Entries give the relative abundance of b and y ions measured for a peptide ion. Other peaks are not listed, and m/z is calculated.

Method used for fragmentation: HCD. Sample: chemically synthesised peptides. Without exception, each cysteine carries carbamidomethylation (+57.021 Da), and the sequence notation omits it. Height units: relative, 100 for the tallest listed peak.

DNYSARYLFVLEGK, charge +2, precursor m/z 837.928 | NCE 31
147.113; 20 <y1>
204.134; 100 <y2>
230.077; 17 <b2>
333.177; 42 <y3>
393.140; 4 <b3>
435.691; 2 <b7++>
446.261; 44 <y4>
480.173; 1 <b4>
492.233; 4 <b8++>
545.329; 14 <y5>
551.210; 1 <b5>
565.767; 12 <b9++>
598.345; 1 <y10++>
615.301; 7 <b10++>
641.861; 1 <y11++>
671.843; 1 <b11++>
692.398; 9 <y6>
707.311; 6 <b6>
723.393; 3 <y12++>
736.364; 1 <b12++>
780.414; 22 <y13++>
805.482; 2 <y7>
870.374; 4 <b7>
968.545; 2 <y8>
983.458; 19 <b8>
1124.646; 1 <y9>
1130.526; 35 <b9>
1195.683; 2 <y10>
1229.595; 50 <b10>
1282.715; 4 <y11>
1342.679; 26 <b11>
1471.722; 32 <b12>
1528.743; 9 <b13>

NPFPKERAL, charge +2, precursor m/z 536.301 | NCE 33
132.102; 3 <y1>
212.103; 8 <b2>
357.219; 17 <y6++>
359.171; 17 <b3>
359.240; 3 <y3>
430.753; 14 <y7++>
479.279; 18 <y8++>
488.283; 7 <y4>
616.378; 7 <y5>
713.430; 100 <y6>
860.499; 18 <y7>
957.552; 3 <y8>

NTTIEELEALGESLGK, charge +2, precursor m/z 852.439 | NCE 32
147.113; 31 <y1>
204.134; 52 <y2>
216.098; 85 <b2>
317.218; 29 <y3>
404.250; 47 <y4>
533.293; 16 <y5>
590.314; 90 <y6>
703.398; 46 <y7>
774.436; 63 <y8>
795.417; 14 <y15++>
903.478; 77 <y9>
1016.562; 53 <y10>
1145.605; 39 <y11>
1274.647; 100 <y12>
1387.731; 22 <y13>

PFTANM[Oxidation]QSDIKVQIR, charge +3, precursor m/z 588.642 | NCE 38
175.119; 59 <y1>
245.128; 45 <b2>
288.203; 18 <y2>
322.216; 18 <y5++>
346.176; 13 <b3>
378.758; 12 <y6++>
416.262; 55 <y3>
417.213; 5 <b4>
436.272; 3 <y7++>
479.788; 5 <y8++>
515.330; 100 <y4>
531.256; 9 <b5>
543.817; 7 <y9++>
617.335; 14 <y10++>
643.425; 80 <y5>
674.356; 13 <y11++>
709.875; 9 <y12++>
756.509; 59 <y6>
806.350; 2 <b7>
833.933; 5 <y14++>
871.536; 44 <y7>
958.568; 69 <y8>
1008.409; 4 <b9>
1086.627; 35 <y9>
1121.493; 2 <b10>
1233.662; 3 <y10>
1347.705; 2 <y11>

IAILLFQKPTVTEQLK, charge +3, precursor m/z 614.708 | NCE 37
147.113; 27 <y1>
185.128; 83 <b2>
260.197; 14 <y2>
298.213; 57 <b3>
388.255; 10 <y3>
411.297; 14 <b4>
458.261; 7 <y8++>
517.298; 10 <y4>
522.308; 6 <y9++>
618.346; 21 <y5>
659.872; 9 <y11++>
716.414; 12 <y12++>
717.414; 13 <y6>
772.956; 8 <y13++>
818.462; 8 <y7>
829.498; 7 <y14++>
915.515; 100 <y8>
1043.609; 15 <y9>
1171.668; 6 <y10>
1318.737; 9 <y11>
1431.821; 4 <y12>

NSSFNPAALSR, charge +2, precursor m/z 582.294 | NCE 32
175.119; 5 <y1>
202.082; 31 <b2>
262.151; 7 <y2>
289.114; 5 <b3>
307.685; 10 <y6++>
364.706; 2 <y7++>
375.235; 7 <y3>
436.183; 2 <b4>
438.240; 1 <y8++>
446.272; 8 <y4>
517.309; 7 <y5>
550.226; 1 <b5>
614.362; 100 <y6>
718.315; 1 <b7>
728.405; 40 <y7>
875.473; 27 <y8>
962.505; 28 <y9>
1049.537; 2 <y10>

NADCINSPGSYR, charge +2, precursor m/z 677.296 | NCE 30
175.119; 5 <y1>
186.087; 38 <b2>
301.114; 14 <b3>
338.182; 5 <y2>
425.214; 3 <y3>
461.145; 18 <b4>
482.236; 5 <y4>
527.243; 2 <y9++>
574.229; 6 <b5>
579.289; 62 <y5>
584.756; 1 <y10++>
666.321; 42 <y6>
688.272; 1 <b6>
775.304; 3 <b7>
780.363; 100 <y7>
893.448; 35 <y8>
1053.478; 31 <y9>
1168.505; 42 <y10>
1239.542; 2 <y11>

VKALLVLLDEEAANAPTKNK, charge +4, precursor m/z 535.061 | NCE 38
147.113; 23 <y1>
228.171; 12 <b2>
261.156; 35 <y2>
294.179; 7 <y5++>
299.208; 10 <b3>
329.698; 4 <y6++>
386.719; 4 <y7++>
389.251; 19 <y3>
412.292; 21 <b4>
422.238; 14 <y8++>
457.756; 26 <y9++>
490.298; 8 <y4>
522.278; 19 <y10++>
525.376; 68 <b5>
586.799; 23 <y11++>
587.351; 100 <y5>
624.444; 89 <b6>
644.312; 45 <y12++>
658.388; 43 <y6>
700.854; 30 <y13++>
737.528; 52 <b7>
757.396; 7 <y14++>
772.431; 45 <y7>
843.468; 41 <y8>
914.505; 35 <y9>
1043.548; 18 <y10>
1287.618; 8 <y12>

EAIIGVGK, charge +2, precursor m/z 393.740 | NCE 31
147.113; 10 <y1>
201.087; 15 <b2>
204.134; 75 <y2>
237.158; 2 <y5++>
303.203; 15 <y3>
314.171; 2 <b3>
360.224; 100 <y4>
473.308; 58 <y5>
586.392; 13 <y6>
657.429; 3 <y7>

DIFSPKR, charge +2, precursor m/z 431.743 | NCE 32
175.119; 18 <y1>
229.118; 16 <b2>
244.153; 5 <y4++>
303.214; 1 <y2>
317.687; 9 <y5++>
374.229; 2 <y6++>
376.187; 2 <b3>
400.267; 28 <y3>
463.219; 1 <b4>
487.299; 41 <y4>
634.367; 100 <y5>
747.451; 1 <y6>

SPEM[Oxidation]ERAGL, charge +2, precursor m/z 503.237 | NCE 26
132.102; 4 <y1>
185.092; 16 <b2>
189.123; 5 <y2>
260.160; 3 <y3>
314.135; 9 <b3>
346.673; 1 <y6++>
373.661; 2 <b6++>
409.179; 3 <b7++>
411.195; 6 <y7++>
416.262; 6 <y4>
437.690; 7 <b8++>
459.721; 100 <y8++>
461.170; 4 <b4>
545.304; 13 <y5>
590.213; 2 <b5>
692.340; 21 <y6>
746.314; 3 <b6>
817.351; 2 <b7>
821.382; 31 <y7>
874.372; 2 <b8>
918.435; 3 <y8>

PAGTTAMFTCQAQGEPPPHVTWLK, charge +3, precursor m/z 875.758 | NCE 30
147.113; 6 <y1>
169.097; 6 <b2>
226.119; 6 <b3>
327.166; 5 <b4>
428.214; 4 <b5>
489.282; 22 <y8++>
499.251; 6 <b6>
537.808; 51 <y9++>
547.324; 9 <y4>
630.292; 17 <b7>
646.392; 4 <y5>
777.360; 15 <b8>
878.408; 6 <b9>
880.504; 21 <y7>
977.557; 29 <y8>
1074.609; 100 <y9>
1099.530; 4 <y19++>
1260.674; 19 <y11>
1388.732; 4 <y12>